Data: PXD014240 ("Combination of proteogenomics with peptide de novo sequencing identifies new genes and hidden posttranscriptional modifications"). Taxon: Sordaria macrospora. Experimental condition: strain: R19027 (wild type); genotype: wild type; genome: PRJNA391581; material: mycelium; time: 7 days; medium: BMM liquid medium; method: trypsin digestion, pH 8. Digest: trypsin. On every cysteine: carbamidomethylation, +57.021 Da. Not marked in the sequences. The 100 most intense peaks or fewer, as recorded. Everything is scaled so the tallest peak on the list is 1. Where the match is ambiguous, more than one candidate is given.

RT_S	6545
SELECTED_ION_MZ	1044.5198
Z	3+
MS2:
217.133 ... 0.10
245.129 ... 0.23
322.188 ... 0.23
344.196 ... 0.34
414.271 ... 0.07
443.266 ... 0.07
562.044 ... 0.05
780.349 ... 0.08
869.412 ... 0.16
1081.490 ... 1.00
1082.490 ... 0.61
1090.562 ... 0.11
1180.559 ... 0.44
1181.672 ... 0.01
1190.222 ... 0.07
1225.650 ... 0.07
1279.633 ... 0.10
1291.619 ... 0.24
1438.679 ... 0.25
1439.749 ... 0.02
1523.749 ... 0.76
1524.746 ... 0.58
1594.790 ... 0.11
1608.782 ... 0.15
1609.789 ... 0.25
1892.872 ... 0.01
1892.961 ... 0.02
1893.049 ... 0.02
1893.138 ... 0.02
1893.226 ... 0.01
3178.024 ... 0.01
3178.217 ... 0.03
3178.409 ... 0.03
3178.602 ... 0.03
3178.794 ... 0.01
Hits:
1) GLDTPIHVDAASGGFVAPFVVPDLEW[+3.9949]DFR [0.35]
Neutral mass: 3130.538 Da
Explained peaks: int(PF-CO) at 217.133 | int(PF) at 245.129 | y2 at 322.188 | int(PFV) at 344.196 | int(PFVV) at 443.266 | y6 at 869.412 | y8 at 1081.490 | y8 isotope at 1082.490 | b11 at 1090.562 | y9 at 1180.559 | y10 at 1279.633 | b14 at 1291.619 | b15 at 1438.679 | y12 at 1523.749 | y12 isotope at 1524.746 | y13 at 1594.790 | b17 at 1608.782 | b17 isotope at 1609.789